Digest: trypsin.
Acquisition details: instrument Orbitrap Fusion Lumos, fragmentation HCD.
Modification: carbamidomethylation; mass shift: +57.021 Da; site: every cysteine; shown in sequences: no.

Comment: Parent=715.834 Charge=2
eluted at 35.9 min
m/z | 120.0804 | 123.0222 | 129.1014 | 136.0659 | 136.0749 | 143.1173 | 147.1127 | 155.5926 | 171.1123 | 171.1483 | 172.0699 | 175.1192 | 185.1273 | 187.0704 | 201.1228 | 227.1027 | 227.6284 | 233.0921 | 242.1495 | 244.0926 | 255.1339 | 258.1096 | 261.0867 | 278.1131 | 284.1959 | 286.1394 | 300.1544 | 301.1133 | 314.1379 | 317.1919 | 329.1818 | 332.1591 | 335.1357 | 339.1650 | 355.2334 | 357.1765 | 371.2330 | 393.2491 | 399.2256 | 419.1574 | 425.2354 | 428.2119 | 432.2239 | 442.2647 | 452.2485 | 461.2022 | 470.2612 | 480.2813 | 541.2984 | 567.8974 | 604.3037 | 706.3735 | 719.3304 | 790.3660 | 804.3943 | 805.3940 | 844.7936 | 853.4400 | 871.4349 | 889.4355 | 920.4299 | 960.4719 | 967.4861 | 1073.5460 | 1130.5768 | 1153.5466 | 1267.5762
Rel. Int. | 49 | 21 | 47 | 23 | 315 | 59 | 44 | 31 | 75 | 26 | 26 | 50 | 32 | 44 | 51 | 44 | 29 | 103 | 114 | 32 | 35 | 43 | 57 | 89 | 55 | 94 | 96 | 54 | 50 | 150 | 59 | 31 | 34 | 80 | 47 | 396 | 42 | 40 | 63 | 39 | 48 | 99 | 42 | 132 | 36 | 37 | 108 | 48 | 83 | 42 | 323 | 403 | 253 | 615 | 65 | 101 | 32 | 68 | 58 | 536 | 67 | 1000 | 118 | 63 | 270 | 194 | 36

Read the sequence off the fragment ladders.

The precursor ion (m/z 715.834, charge 2+) has a neutral mass of 1429.653 Da.

Starting from water plus a proton (19.018), the y series reads from the C-terminus:
y1 147.1127: +128.0949 = K
y3 393.2491: +246.1364 = maybe F + V; order not shown
y4 480.2813: +87.0322 = S
y6 706.3735: +226.0922 = maybe E + P; order not shown
y7 853.4400: +147.0665 = F
y8 967.4861: +114.0461 = N
y ion 1153.5466: +186.0605 = maybe W, or A + D, or E + G; order not shown
y ion 1267.5762: +114.0296 = N
Step from the final y ion to the whole peptide (MH+): 163.08 = Y

b-ion series, N-terminus onward, starting at 1.007 (a proton):
b2 278.1131: +277.1058 = maybe N + Y; order not shown
b3 335.1357: +57.0226 = G

Joining the ladders at b 335.1357 and y 967.4861: 129.05 = E

Combined: YNGENF[226.0922 Da]S[246.1364 Da]K. These steps give only the mass of each gap.

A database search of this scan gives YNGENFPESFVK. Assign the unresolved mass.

PE accounts for the 226.0922 gap (calc. 226.095).
FV accounts for the 246.1364 gap (calc. 246.137).
Peptide mass: 1429.651 Da (calculated).

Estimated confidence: confident, 99%
Peaks accounted for: 147.1127 = y1 | 393.2491 = y3 | 480.2813 = y4 | 706.3735 = y6 | 853.4400 = y7 | 967.4861 = y8 | 1153.5466 = y10 | 1267.5762 = y11 | 278.1131 = b2 | 335.1357 = b3 | 129.1014 = y1-H2O | 261.0867 = b2-NH3 | 120.0804 = F immonium | 136.0749 = Y immonium
Apparently also in the isolation window: ADIGIAVADATDAAR, charge 2, m/z 715.37; its peaks: 175.1192 = y1 | 187.0704 = b2 | 300.1544 = b3 | 317.1919 = y3 | 357.1765 = b4 | 470.2612 = b5 | 541.2984 = b6 | 604.3037 = y6 | 719.3304 = y7 | 790.3660 = y8 | 889.4355 = y9 | 960.4719 = y10 | 1130.5768 = y12